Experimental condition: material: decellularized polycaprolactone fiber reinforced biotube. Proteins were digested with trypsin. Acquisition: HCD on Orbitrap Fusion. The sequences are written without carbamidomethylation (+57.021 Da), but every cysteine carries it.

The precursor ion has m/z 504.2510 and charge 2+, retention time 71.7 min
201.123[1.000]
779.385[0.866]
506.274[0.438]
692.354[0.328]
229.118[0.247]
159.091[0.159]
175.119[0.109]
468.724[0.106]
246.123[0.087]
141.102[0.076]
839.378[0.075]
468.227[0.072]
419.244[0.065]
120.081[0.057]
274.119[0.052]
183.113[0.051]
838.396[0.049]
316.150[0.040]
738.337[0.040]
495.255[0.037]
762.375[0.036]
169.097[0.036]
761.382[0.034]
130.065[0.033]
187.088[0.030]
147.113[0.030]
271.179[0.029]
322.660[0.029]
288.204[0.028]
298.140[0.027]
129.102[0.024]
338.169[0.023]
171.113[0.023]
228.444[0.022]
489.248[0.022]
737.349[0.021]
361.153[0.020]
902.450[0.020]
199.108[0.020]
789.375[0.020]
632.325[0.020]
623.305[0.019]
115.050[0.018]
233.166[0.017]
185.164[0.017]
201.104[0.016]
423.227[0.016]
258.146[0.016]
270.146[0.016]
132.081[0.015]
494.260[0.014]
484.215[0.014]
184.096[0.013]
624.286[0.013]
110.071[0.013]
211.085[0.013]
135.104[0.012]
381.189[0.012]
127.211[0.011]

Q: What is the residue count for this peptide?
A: A total of 8 residues.

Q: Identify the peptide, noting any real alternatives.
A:
1. DLSWSMLR, almost certain

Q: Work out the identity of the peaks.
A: 159.091 is imm W, 175.119 is y1, 201.123 is a2, 229.118 is b2, 246.123 is int SW-CO, 271.179 is y2-NH3, 274.119 is int SW, 288.204 is y2, 298.140 is b3-H2O, 316.150 is b3, 338.169 is y5-NH3++, 381.189 is y6-H2O++, 419.244 is y3, 484.215 is b4-H2O, 489.248 is y4-NH3, 506.274 is y4, 692.354 is y5, 761.382 is y6-H2O, 779.385 is y6

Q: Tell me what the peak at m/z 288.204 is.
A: The annotation at m/z 288.204 is y2, which stands for the last 2 residues (LR), charge 1+.